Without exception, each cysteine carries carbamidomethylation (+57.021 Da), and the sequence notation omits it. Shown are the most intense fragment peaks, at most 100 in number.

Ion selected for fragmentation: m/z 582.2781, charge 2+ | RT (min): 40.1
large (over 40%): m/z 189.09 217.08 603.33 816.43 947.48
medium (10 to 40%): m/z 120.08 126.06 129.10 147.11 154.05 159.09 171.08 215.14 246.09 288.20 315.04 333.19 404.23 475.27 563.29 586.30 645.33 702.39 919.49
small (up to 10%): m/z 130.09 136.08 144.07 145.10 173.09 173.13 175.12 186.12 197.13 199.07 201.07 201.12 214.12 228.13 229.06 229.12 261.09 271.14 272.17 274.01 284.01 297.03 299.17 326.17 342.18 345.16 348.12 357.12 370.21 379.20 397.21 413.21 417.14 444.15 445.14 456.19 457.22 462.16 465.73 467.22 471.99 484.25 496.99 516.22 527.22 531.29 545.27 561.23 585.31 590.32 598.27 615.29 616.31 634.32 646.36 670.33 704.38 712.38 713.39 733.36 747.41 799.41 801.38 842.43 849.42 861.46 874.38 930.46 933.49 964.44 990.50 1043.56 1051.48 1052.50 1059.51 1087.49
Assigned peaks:
129.10 y1-18
130.09 y1-17
147.11 y1
159.09 Imm-W
186.12 internal-NV-28
189.09 a2
199.07 b2-18
214.12 internal-NV
217.08 b2
228.13 internal-VQ
246.09 internal-MN
261.09 internal-EM
271.14 internal-QAA
299.17 internal-VQA
333.19 y2
342.18 internal-NVQ
345.16 internal-MNV
348.12 b3
370.21 internal-VQAA
404.23 y3
413.21 internal-NVQA
444.15 b4-18
445.14 b4-17
457.22 internal-QAAW
462.16 b4
465.73 y8-17^2
475.27 y4
561.23 b5
586.30 y5-17
603.33 y5
702.39 y6
799.41 y7-17
816.43 y7
930.46 y8-17
947.48 y8
Potential peptides:
#1 SEMNVQAAWK (99%)
Elemental formula: C50H78N14O16S; Precursor error: -2.1 ppm; Protein: Proprotein convertase subtilisin/kexin type 6 (PCSK6, P29122); Protein positions: 182-191; Protein's organism: Homo sapiens

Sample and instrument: The biological material was derived from Homo sapiens. Protein digestion was performed with trypsin. Dissociation method: HCD.